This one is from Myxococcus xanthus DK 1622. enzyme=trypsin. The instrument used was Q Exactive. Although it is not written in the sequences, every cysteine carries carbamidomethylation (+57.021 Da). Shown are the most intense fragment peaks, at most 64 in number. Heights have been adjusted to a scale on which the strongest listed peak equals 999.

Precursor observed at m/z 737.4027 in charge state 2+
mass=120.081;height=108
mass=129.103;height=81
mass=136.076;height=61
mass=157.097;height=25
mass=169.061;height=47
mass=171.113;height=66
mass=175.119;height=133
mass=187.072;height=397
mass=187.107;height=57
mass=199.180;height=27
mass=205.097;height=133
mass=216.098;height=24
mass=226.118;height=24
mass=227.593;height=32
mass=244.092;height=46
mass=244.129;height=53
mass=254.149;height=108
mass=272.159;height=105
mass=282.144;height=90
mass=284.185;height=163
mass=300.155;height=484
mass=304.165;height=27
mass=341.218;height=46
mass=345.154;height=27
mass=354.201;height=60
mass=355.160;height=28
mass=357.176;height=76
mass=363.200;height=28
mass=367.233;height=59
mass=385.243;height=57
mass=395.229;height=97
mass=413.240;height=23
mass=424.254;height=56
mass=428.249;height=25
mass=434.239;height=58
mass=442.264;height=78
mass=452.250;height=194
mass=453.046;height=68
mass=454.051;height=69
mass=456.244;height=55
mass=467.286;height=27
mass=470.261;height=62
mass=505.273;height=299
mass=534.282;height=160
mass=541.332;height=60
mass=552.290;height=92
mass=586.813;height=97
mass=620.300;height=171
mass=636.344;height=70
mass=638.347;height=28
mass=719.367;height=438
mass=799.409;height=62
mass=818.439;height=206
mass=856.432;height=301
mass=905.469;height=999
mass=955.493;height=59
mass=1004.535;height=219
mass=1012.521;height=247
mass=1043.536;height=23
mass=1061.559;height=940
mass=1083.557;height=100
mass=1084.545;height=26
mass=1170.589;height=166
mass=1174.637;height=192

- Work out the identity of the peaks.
  905.469 -> y9, 1061.559 -> y11, 300.155 -> b3, 719.367 -> y7, 187.072 -> b2, 505.273 -> y5, 1004.535 -> y10, 818.439 -> y8, 452.250 -> b5-18, 1174.637 -> y12, 620.300 -> y6, 175.119 -> y1, 272.159 -> a3, 395.229 -> b4-18, 282.144 -> b3-18, 129.103 -> int. GV-28, 442.264 -> a5, 357.176 -> int. VDAA, 171.113 -> int. GL, 470.261 -> b5, 434.239 -> y4, 187.107 -> int. VS, 385.243 -> a4, 244.129 -> int. GVS, 169.061 -> b2-18, 341.218 -> int. GLLG, 363.200 -> y3, 638.347 -> b7-18, 157.097 -> int. GV, 226.118 -> int. GVS-18, 413.240 -> b4

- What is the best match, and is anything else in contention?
  EGLLGVSVVDAATSR [0.90]
Apparently also in the isolation window: FGVSAGVGYSFGAVR (2+), giving 205.097 -> b2, 304.165 -> b3, 636.344 -> y6, 799.409 -> y7, 856.432 -> y8, 1012.521 -> y10, 1083.557 -> y11, 1170.589 -> y12